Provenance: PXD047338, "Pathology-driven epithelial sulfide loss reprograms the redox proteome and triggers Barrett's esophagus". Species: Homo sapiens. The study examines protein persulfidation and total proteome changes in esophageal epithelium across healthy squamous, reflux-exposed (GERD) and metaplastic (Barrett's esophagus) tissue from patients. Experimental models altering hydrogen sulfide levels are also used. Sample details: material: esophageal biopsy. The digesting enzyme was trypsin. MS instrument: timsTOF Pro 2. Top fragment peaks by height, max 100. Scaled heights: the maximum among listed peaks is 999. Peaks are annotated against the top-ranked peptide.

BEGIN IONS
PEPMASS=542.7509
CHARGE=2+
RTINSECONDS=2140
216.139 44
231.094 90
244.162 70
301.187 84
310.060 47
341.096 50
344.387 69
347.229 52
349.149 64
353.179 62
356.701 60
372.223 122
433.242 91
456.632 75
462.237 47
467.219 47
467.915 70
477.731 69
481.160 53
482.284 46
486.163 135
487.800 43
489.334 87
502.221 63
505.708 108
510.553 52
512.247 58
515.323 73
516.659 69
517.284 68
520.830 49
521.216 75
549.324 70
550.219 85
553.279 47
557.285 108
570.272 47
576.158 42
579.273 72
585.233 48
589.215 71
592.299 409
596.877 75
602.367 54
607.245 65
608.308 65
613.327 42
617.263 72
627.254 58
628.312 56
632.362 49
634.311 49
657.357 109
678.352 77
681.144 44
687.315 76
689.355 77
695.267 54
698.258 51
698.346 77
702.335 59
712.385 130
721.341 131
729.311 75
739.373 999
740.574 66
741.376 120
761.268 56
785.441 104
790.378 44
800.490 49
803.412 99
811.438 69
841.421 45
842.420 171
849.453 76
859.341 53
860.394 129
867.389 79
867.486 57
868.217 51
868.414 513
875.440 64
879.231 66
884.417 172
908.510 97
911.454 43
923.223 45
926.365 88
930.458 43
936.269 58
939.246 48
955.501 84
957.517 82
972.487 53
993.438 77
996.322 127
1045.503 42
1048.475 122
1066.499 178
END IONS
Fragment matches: 244.16: y2+ +PK, 372.22: y3+ +Q, 592.30: y5+ +GY, 739.37: y6+ +F, 868.41: y7+ +E, 550.22: b5+, 695.27: b6-H2O+, 349.15: int. GYQ
Best candidate: DTEFGYQPK
Match confidence: 99%
Alternative assignments: -
Formula: C49H69N11O17 | Monoisotopic mass: 1083.4873 Da | Matched intensity: 26% | Backbone bonds with an ion: 6 of 8 | From protein: Serine protease 27 (PRSS27, Q9BQR3) | Species: Homo sapiens | Residues whose order the peaks leave open: D1-T2, P8-K9